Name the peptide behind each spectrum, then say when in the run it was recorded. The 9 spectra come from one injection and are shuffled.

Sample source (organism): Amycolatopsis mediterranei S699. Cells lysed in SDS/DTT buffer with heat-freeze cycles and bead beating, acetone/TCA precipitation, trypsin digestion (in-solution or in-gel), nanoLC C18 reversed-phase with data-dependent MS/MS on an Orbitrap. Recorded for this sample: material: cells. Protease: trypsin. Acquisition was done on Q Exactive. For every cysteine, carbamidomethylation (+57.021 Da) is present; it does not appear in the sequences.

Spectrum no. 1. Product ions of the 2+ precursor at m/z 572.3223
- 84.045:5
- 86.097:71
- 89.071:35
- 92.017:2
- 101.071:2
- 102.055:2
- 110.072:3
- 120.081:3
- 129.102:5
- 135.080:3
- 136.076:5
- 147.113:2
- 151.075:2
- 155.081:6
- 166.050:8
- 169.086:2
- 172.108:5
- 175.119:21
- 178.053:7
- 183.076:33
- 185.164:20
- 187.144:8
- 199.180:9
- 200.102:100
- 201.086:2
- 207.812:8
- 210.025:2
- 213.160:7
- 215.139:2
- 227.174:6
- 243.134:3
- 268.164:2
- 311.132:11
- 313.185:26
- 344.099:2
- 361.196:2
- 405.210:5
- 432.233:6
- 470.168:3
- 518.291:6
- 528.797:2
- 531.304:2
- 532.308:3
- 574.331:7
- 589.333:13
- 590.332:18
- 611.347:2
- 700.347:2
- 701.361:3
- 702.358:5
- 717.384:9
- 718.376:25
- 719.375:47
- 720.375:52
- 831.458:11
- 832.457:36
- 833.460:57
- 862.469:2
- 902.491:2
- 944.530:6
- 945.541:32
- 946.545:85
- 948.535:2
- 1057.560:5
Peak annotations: 200.10 -> b2, 86.10 -> imm(L/I), 183.08 -> b2-NH3, 313.19 -> b3, 718.38 -> y6, 175.12 -> y1, 589.33 -> y5, 831.46 -> y7, 518.29 -> y4, 944.53 -> y8, 405.21 -> y3, 172.11 -> a2, 84.05 -> imm(E-H2O), 101.07 -> imm(Q), 102.06 -> imm(E)
Possible peptides: {"AQLIEALTER": 0.99}
tR = 51.5 min

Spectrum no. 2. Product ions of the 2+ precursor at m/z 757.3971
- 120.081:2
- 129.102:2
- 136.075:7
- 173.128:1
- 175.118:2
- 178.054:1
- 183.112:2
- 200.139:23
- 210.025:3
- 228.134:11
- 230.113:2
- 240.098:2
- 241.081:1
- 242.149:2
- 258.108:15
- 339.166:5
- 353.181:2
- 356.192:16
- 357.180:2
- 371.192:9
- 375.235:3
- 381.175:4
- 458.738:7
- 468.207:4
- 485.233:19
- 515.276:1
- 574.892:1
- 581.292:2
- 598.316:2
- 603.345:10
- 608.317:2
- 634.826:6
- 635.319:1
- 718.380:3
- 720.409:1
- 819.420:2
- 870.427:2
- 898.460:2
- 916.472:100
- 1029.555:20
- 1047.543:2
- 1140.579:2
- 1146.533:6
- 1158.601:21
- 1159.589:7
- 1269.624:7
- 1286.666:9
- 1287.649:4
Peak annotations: 916.47 -> y8, 200.14 -> a2, 1158.60 -> y10, 1029.56 -> y9, 485.23 -> b4, 356.19 -> b3, 258.11 -> internal-QE, 228.13 -> b2, 603.35 -> y5, 371.19 -> internal-LQE, 1286.67 -> y11, 1269.62 -> y11-NH3, 458.74 -> y8++, 634.83 -> y11-H2O++, 339.17 -> b3-NH3, 468.21 -> b4-NH3, 718.38 -> y6, 375.24 -> y3, 175.12 -> y1, 819.42 -> y7, 1140.58 -> y10-H2O, 898.46 -> y8-H2O, 598.32 -> b5, 242.15 -> internal-LQ, 230.11 -> internal-QE-CO, 240.10 -> internal-QE-H2O, 581.29 -> b5-NH3, 353.18 -> internal-LQE-H2O, 635.32 -> y11-NH3++, 515.28 -> y9++
Possible peptides: {"NLQELPTDVESLR": 0.99}
tR = 51.2 min

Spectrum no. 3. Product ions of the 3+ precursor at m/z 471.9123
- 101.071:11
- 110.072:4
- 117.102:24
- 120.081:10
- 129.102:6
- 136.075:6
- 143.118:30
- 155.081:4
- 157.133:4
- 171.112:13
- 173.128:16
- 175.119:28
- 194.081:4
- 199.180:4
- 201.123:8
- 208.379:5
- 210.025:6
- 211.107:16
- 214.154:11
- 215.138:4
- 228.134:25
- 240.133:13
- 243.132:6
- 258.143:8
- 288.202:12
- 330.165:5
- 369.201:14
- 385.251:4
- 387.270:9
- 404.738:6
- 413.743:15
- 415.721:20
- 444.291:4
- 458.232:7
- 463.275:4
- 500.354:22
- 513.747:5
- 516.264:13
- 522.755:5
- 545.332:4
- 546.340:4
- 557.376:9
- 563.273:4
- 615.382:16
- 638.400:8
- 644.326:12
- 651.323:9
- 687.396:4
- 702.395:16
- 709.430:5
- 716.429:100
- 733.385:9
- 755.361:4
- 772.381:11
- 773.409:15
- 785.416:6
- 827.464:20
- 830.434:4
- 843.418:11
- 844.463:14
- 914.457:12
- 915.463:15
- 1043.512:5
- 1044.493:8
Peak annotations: 143.12 -> a2, 175.12 -> y1, 369.20 -> y3, 171.11 -> b2, 516.26 -> y4, 240.13 -> b3-H2O, 644.33 -> y5, 914.46 -> y8, 843.42 -> y7, 101.07 -> imm(Q), 772.38 -> y6, 120.08 -> imm(F), 258.14 -> b3, 1043.51 -> y9, 513.75 -> y9-NH3++, 330.17 -> internal-SLE, 755.36 -> y6-NH3, 110.07 -> imm(H)
Possible peptides: {"IGSLEAAQQFGHR": 0.99}
tR = 42.7 min

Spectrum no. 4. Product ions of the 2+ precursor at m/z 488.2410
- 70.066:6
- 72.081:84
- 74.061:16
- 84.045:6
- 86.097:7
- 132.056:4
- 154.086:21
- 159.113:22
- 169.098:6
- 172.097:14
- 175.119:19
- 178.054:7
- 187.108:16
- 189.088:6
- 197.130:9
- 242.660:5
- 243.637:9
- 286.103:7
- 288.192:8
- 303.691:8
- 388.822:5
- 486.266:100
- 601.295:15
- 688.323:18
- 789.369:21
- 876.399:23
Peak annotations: 486.27 -> y4, 72.08 -> imm(V), 876.40 -> y8, 159.11 -> a2, 789.37 -> y7, 175.12 -> y1, 688.32 -> y6, 187.11 -> b2, 74.06 -> imm(T), 601.30 -> y5, 197.13 -> internal-PV, 243.64 -> y4++, 169.10 -> b2-H2O, 70.07 -> imm(P), 189.09 -> internal-ST
Possible peptides: {"VSTSDPVDR": 0.99}
tR = 24.4 min

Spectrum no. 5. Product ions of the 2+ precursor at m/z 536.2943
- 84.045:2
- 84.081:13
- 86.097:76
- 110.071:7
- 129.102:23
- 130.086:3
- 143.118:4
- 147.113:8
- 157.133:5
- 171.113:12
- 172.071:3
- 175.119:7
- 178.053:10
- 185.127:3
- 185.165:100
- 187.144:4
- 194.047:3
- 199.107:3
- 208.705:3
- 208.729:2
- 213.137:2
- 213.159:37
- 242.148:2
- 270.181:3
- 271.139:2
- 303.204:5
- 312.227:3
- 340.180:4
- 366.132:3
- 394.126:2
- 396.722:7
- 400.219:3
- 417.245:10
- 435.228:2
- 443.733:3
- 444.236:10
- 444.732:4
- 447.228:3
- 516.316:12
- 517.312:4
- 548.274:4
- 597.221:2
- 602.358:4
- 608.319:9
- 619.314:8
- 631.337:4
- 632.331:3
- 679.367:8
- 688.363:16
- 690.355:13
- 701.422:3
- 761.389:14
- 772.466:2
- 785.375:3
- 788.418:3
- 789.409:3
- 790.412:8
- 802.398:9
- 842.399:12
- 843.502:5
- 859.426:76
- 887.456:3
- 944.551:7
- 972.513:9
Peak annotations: 185.17 -> a2, 86.10 -> imm(L/I), 859.43 -> y9, 213.16 -> b2, 129.10 -> y1-H2O, 688.36 -> y7, 84.08 -> imm(K-NH3), 171.11 -> internal-LG, 516.32 -> y5, 842.40 -> y9-NH3, 417.25 -> y4, 972.51 -> y10, 802.40 -> y8, 147.11 -> y1, 303.20 -> y3, 143.12 -> internal-LG-CO, 631.34 -> y6, 130.09 -> y1-NH3, 270.18 -> b3, 785.38 -> y8-NH3, 172.07 -> internal-GN, 400.22 -> y4-NH3, 271.14 -> internal-VNG
Possible peptides: {"VLGNGDVNGVK": 0.99}
tR = 28.1 min

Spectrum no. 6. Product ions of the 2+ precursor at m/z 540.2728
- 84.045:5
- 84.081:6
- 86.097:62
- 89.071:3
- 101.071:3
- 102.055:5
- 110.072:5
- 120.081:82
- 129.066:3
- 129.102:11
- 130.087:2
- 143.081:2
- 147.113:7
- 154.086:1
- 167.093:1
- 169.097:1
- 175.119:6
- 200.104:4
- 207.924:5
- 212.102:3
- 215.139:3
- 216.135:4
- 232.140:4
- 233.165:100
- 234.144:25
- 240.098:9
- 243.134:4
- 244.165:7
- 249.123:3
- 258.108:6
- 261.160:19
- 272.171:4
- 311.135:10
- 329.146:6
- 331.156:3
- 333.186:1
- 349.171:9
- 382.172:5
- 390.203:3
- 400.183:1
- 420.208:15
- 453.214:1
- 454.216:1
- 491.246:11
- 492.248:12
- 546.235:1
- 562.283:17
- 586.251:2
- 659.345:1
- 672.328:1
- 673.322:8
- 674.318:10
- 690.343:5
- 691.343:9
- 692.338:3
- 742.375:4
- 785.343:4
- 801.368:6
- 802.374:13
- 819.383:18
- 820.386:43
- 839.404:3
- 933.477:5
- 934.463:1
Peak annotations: 233.17 -> a2, 120.08 -> imm(F), 86.10 -> imm(L/I), 234.14 -> y2, 261.16 -> b2, 819.38 -> y8, 562.28 -> y6, 420.21 -> y4, 491.25 -> y5, 129.10 -> y1-H2O, 311.14 -> internal-EQA-H2O, 240.10 -> internal-EQ-H2O, 349.17 -> y3, 147.11 -> y1, 258.11 -> internal-EQ, 84.08 -> imm(K-NH3), 801.37 -> y8-H2O, 329.15 -> internal-EQA, 102.06 -> imm(E), 84.05 -> imm(E-H2O), 690.34 -> y7, 243.13 -> internal-IE, 200.10 -> internal-QA, 216.14 -> y2-H2O, 101.07 -> imm(Q), 390.20 -> b3, 215.14 -> internal-IE-CO, 143.08 -> internal-AA, 130.09 -> y1-NH3, 672.33 -> y7-H2O, 400.18 -> internal-EQAA
Possible peptides: {"FIEQAAADSK": 0.99}
tR = 27.4 min

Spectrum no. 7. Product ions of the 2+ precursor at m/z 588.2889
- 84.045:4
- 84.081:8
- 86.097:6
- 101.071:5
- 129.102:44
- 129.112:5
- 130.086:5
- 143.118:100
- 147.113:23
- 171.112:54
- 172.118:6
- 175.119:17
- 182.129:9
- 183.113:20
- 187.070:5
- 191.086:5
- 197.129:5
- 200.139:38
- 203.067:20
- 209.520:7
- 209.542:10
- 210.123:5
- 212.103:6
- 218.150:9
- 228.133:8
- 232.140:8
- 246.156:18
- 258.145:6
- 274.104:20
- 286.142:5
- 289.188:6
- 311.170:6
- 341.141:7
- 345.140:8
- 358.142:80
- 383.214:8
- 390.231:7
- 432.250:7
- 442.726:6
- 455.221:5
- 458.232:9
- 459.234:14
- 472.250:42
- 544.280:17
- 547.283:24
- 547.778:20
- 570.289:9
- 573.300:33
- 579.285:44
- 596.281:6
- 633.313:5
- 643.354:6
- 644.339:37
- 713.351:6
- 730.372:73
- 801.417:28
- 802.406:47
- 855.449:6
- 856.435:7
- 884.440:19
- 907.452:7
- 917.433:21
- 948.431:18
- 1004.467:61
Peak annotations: 358.14 -> b3-NH3, 730.37 -> y7, 579.29 -> precursor-H2O++, 129.10 -> y1-H2O, 200.14 -> a2, 801.42 -> y8, 147.11 -> y1, 884.44 -> y9-CH4SO, 948.43 -> y9, 218.15 -> y2, 84.08 -> imm(K-NH3), 228.13 -> b2, 345.14 -> internal-NET, 390.23 -> y4, 289.19 -> y3, 311.17 -> b3-CH4SO, 713.35 -> y7-NH3, 210.12 -> b2-H2O, 101.07 -> a1, 633.31 -> y6, 130.09 -> y1-NH3, 84.05 -> imm(E-H2O)
Possible peptides: {"QVM(ox)APNETAAK": 0.98}
Probably co-isolated: AVSDASATPEAR [z=2] - 171.11 -> b2, 175.12 -> y1, 246.16 -> y2, 258.15 -> b3, 472.25 -> y4, 573.30 -> y5, 644.34 -> y6, 802.41 -> y8, 917.43 -> y9, 1004.47 -> y10
tR = 28.0 min

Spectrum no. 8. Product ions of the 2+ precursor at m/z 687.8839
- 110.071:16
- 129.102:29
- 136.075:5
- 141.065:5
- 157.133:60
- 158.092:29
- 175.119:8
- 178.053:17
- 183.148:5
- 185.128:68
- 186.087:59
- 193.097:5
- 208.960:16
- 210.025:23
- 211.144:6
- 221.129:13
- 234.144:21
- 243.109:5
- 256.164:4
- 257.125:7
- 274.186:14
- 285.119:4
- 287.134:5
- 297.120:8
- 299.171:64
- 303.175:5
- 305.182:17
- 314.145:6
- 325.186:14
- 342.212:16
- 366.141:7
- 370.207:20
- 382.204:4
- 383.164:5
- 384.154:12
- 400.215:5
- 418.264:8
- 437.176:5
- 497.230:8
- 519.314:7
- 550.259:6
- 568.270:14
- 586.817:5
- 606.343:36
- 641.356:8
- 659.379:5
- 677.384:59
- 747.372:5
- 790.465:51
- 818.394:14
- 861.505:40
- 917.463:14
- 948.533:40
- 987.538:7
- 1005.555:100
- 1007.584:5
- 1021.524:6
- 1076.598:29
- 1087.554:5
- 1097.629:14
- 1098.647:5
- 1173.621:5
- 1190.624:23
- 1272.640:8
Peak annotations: 1005.56 -> y11, 185.13 -> b2, 299.17 -> b3, 157.13 -> a2, 186.09 -> internal-AN, 677.38 -> y7, 790.47 -> y8, 948.53 -> y10, 861.51 -> y9, 606.34 -> y6, 129.10 -> y1-H2O, 1076.60 -> y12, 158.09 -> internal-AN-CO, 1190.62 -> y13, 234.14 -> y2, 370.21 -> b4, 305.18 -> y3, 342.21 -> a4, 568.27 -> b7-NH3, 497.23 -> b6-NH3, 418.26 -> y4, 519.31 -> y5, 987.54 -> y11-H2O, 257.13 -> internal-ANA, 314.15 -> internal-ANAG, 243.11 -> internal-NAG, 586.82 -> y13-H2O++, 287.13 -> internal-AGSA, 256.16 -> internal-ALA
Possible peptides: {"IANAGSALASTIASK": 0.99}
tR = 38.5 min

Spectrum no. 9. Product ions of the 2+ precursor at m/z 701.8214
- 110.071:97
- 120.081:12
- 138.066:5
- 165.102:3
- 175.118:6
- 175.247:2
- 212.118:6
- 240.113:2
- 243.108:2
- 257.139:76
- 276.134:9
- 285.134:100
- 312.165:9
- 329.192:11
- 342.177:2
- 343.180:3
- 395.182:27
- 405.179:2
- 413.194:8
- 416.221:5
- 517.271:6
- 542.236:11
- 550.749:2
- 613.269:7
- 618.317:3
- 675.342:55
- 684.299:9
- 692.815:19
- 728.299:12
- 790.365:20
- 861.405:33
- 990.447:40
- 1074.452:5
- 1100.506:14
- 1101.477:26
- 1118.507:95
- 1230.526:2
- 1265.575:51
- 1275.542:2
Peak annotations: 285.13 -> b2, 110.07 -> imm(H), 1118.51 -> y11, 257.14 -> a2, 675.34 -> y7, 1265.58 -> y12, 990.45 -> y10, 861.41 -> y9, 395.18 -> b3-H2O, 1101.48 -> y11-NH3, 790.37 -> y8, 692.82 -> precursor-H2O++, 1100.51 -> y11-H2O, 728.30 -> b6, 120.08 -> imm(F), 542.24 -> b4, 329.19 -> y3, 312.17 -> y3-NH3, 276.13 -> internal-FQ, 413.19 -> b3, 613.27 -> b5, 175.12 -> y1, 517.27 -> y5, 1074.45 -> b10, 416.22 -> y4, 618.32 -> y6, 405.18 -> internal-FQE, 550.75 -> y11-H2O++
Possible peptides: {"HFQEADGTTSPGR": 0.99}
tR = 24.1 min